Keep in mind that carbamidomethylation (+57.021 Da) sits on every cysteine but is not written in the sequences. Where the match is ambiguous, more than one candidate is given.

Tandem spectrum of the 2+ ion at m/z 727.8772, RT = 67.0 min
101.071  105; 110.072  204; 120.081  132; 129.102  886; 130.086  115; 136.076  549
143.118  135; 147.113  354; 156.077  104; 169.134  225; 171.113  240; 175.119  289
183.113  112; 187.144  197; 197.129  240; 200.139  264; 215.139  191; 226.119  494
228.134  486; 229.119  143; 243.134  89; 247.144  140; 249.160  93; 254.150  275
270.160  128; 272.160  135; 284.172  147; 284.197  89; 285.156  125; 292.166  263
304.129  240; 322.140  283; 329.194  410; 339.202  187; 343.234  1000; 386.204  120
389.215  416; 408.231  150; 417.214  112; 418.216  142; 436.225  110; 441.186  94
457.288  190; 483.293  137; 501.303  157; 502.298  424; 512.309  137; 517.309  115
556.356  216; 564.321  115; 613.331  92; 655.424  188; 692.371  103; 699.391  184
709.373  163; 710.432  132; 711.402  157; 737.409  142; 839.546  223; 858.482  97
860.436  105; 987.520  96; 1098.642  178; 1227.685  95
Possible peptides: {"VAIEM[Oxidation]ASPLGWHK": "90%"}
Calculated monoisotopic mass: 1453.7388 Da
Share of listed intensity explained: 17%
Taxon: Staphylococcus aureus
Precursor neutral mass: 1453.740 Da
Residues whose order the peaks leave open: V1-A2, E4-S7, P8-W11
Fragment ions: 129.10 = y1-H2O; 147.11 = y1; 171.11 = b2; 110.07 = immonium H; 284.17 = y2; 737.41 = y6; 143.12 = a2; 130.09 = y1-NH3; 284.20 = b3

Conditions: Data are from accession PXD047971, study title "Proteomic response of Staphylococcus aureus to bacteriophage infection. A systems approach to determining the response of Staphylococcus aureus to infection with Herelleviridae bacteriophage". Material from Staphylococcus aureus was analysed. Sample details: strain: SA191REV (sequence type 239); material: cells; medium: LB. Protein cleavage by trypsin. Instrument for these spectra: Q Exactive HF.